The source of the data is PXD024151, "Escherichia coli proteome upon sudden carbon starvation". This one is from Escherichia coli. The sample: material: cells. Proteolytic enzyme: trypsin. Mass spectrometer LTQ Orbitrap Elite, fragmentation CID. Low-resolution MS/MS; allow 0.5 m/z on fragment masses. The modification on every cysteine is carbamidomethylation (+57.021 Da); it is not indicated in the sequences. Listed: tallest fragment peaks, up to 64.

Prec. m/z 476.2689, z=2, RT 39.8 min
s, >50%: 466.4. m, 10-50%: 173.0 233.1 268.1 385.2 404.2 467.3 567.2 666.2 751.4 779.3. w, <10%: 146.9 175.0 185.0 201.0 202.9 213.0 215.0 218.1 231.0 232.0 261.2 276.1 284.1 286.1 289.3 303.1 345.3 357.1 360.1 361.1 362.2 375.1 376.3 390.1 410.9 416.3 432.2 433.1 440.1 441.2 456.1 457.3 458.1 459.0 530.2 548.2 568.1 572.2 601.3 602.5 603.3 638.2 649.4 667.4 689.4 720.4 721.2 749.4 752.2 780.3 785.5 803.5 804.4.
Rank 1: ATLVYTQR
Confidence: 99%
Modified residues: none
Formula: C42H70N12O13
Error: +5.0 ppm
Intensity explained: 42%
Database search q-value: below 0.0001
Organism: Escherichia coli
Order taken from the database: A1-T2
Annotation: 567.2 -> y4, 385.2 -> b4, 666.2 -> y5, 268.1 -> b3-H2O, 404.2 -> y3, 173.0 -> b2, 779.3 -> y6, 357.1 -> a4, 175.0 -> y1, 390.1 -> y6^2+, 303.1 -> y2, 568.1 -> y4 isotope, 548.2 -> b5, 780.3 -> y6 isotope, 667.4 -> y5 isotope, 749.4 -> a7, 530.2 -> b5-H2O